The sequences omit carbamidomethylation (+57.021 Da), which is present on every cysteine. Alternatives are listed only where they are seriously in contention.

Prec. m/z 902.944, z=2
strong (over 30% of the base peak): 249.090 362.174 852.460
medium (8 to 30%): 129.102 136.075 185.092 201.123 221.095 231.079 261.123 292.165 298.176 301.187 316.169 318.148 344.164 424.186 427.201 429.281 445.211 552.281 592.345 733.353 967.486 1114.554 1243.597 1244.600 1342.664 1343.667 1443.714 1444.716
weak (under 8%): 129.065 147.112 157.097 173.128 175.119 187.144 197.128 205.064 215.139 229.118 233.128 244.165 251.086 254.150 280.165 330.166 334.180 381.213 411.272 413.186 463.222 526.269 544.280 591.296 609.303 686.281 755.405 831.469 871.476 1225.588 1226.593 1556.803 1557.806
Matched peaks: 147.112 is y1 | 244.165 is y2 | 301.187 is y3 | 429.281 is y4 | 592.345 is y5 | 755.405 is y6 | 852.460 is y7 | 967.486 is y8 | 1114.554 is y9 | 1243.597 is y10 | 1342.664 is y11 | 1443.714 is y12 | 1556.803 is y13 | 249.090 is b2 | 362.174 is b3 | 463.222 is b4 | 129.102 is y1-H2O | 411.272 is y4-H2O | 1225.588 is y10-H2O | 185.092 is b2-CH4SO | 231.079 is b2-H2O | 298.176 is b3-CH4SO | 344.164 is b3-H2O | 445.211 is b4-H2O | 544.280 is b5-H2O | 221.095 is a2 | 334.180 is a3 | 173.128 is int. TV-CO | 187.144 is int. TI-CO | 197.128 is int. TI-H2O | 201.123 is int. TV | 215.139 is int. TI | 229.118 is int. VE | 233.128 is int. PY-CO | 261.123 is int. PY | 292.165 is int. YK | 330.166 is int. TVE | 424.186 is int. PYY | 552.281 is int. PYYK | 609.303 is int. PYYKG | 136.075 is imm. Y | 1226.593 is y10-H2O 13C | 1244.600 is y10 13C | 1343.667 is y11 13C | 1444.716 is y12 13C | 1557.806 is y13 13C
Proposed sequence: M(ox)TITVEFDPYYKGPK
Estimated probability: 0.99
Alternatives: none close
PTMs: oxidation on M1
Matched intensity: 86%
Bonds covered: 13 of 14
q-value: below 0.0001
Order not shown by the fragments: M1-T2

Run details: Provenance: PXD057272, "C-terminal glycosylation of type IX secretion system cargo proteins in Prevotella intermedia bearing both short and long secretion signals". Sample origin: Prevotella intermedia ATCC 25611 = DSM 20706. Conditions of this sample: strain: ATCC 25611; medium: brain-heart infusion and tryptic soy broth with hemin, vitamin K and cysteine; time: 24 h growth. The proteins were cleaved with trypsin. Instrument | Orbitrap Fusion Lumos.